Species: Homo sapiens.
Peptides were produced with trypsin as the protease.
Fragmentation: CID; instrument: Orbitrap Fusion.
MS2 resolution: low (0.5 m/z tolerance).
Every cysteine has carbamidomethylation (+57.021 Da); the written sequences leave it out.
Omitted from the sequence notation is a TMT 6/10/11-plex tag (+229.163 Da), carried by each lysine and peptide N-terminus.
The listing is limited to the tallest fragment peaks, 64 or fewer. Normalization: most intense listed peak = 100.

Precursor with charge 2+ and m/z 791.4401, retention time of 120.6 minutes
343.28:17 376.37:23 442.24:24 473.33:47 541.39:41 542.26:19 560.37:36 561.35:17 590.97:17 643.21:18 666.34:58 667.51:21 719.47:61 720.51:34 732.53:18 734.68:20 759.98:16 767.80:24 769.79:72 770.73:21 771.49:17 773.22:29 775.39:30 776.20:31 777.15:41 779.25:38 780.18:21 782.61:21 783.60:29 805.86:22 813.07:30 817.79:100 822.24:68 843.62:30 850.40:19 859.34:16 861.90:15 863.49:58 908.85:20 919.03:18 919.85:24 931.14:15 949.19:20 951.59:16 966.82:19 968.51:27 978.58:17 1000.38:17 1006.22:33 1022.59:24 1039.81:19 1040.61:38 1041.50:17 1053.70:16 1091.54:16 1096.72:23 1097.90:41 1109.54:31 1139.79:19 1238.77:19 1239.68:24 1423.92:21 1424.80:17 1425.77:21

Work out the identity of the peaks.
376.37: y1+ +K, 473.33: y2+ +P, 560.37: y3+ +S, 732.53: y5+ +TA, 863.49: y6+ +M, 978.58: y7+ +D, 1239.68: y9+ +NF, 343.28: b1+ +L, 719.47: b4+ +NFD, 850.40: b5+ +M, 951.59: b6+ +T, 1022.59: b7+ +A, 1109.54: b8+ +S, 1091.54: b8-H2O+, 782.61: precursor-H2O++, 561.35: y3+ iso1, 720.51: b4+ iso1

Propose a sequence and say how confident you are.
LNFDMTASPK (very high)

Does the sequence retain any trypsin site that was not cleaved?
Missed cleavages: none.